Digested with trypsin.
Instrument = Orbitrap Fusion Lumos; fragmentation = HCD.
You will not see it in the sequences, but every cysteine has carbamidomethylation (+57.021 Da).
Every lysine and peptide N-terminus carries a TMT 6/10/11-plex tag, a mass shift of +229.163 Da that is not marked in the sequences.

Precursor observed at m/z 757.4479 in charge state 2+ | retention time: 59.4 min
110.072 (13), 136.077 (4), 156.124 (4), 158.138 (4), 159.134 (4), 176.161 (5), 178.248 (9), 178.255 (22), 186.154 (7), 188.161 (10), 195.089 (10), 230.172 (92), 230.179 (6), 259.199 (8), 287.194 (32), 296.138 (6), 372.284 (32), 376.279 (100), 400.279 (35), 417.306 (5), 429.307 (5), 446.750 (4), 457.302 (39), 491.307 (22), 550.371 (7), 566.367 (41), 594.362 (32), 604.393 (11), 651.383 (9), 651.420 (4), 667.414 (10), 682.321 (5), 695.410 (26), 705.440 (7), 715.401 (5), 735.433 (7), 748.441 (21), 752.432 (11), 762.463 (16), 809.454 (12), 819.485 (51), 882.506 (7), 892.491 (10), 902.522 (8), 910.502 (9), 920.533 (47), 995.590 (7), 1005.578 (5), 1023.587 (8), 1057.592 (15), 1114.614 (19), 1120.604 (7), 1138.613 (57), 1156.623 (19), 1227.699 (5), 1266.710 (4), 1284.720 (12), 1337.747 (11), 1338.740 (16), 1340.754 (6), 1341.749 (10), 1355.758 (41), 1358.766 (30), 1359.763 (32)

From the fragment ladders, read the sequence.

The precursor m/z of 757.4479 at charge 2+ translates to a neutral mass of 1512.881 Da.

y series, read from the C-terminus, starting from water plus a proton (19.018):
y1 376.279: +357.261 = K(+229.16)
y2 491.307: +115.028 = D
y3 604.393: +113.086 = L/I
y4 705.440: +101.047 = T
y5 762.463: +57.023 = G
y6 819.485: +57.022 = G
y7 920.533: +101.048 = T
y8 1057.592: +137.059 = H
y9 1114.614: +57.022 = G
y10 1227.699: +113.085 = L/I
What remains between the final y ion and the whole peptide (MH+)? 286.19 = G with the terminal +229.16

We read the b series from the N-terminus, starting from a proton (1.007):
b1 287.194: +286.187 = G with the terminal +229.16
b2 400.279: +113.085 = L/I
b3 457.302: +57.023 = G
b4 594.362: +137.060 = H
b5 695.410: +101.048 = T
b6 752.432: +57.022 = G
b7 809.454: +57.022 = G
b8 910.502: +101.048 = T
b9 1023.587: +113.085 = L/I
b10 1138.613: +115.026 = D
Remainder from the last b ion to MH+ minus water: 357.26 = K(+229.16)

The matched peptide is GLGHTGGTIDK, calculated mass 1512.867 Da. Caveat: nothing in these steps tells L from I.

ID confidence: 99%
Annotated peaks:
- imm. H, 110.072
- internal-GH, 195.089
- intact tag, 230.172
- a1, 259.199
- b1, 287.194
- internal-GHT, 296.138
- a2, 372.284
- y1, 376.279
- b2, 400.279
- a3, 429.307
- b8-H2O++, 446.750
- b3, 457.302
- y2, 491.307
- a4, 566.367
- b4, 594.362
- y3, 604.393
- a5, 667.414
- b5, 695.410
- y4, 705.440
- precursor-H2O++, 748.441
- b6, 752.432
- y5, 762.463
- b7, 809.454
- y6, 819.485
- a8, 882.506
- b8-H2O, 892.491
- y7-H2O, 902.522
- b8, 910.502
- y7, 920.533
- a9, 995.590
- b9-H2O, 1005.578
- b9, 1023.587
- y8, 1057.592
- y9, 1114.614
- b10-H2O, 1120.604
- b10, 1138.613
- y10, 1227.699